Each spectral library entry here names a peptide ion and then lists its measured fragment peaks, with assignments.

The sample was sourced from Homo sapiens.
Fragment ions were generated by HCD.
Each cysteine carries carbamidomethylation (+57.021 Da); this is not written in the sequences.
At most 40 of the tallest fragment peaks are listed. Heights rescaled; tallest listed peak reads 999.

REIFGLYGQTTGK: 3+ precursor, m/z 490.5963
[1062.576:83]
[833.455:60]
[790.412:67]
[766.392:115]
[765.390:94]
[754.371:463] y7
[734.391:77]
[716.408:761] b6
[688.413:439] a6
[686.383:231]
[683.408:120]
[603.324:999] b5
[591.309:721] y6
[585.334:197]
[575.336:95]
[562.427:65]
[546.303:61] b4
[534.290:85] y5
[531.795:107]
[520.322:68]
[519.826:61]
[517.263:68] y5-NH3
[492.322:707]
[406.229:170] y4
[399.236:138] b3
[377.690:79] y7 2+
[305.181:128] y3
[295.143:79]
[294.181:115]
[267.149:213]
[210.079:130]
[204.134:124] y2
[201.123:116]
[197.128:82]
[192.068:200]
[185.092:67]
[175.119:80]
[174.055:161]
[173.128:231]
[147.113:118] y1
Reliability: high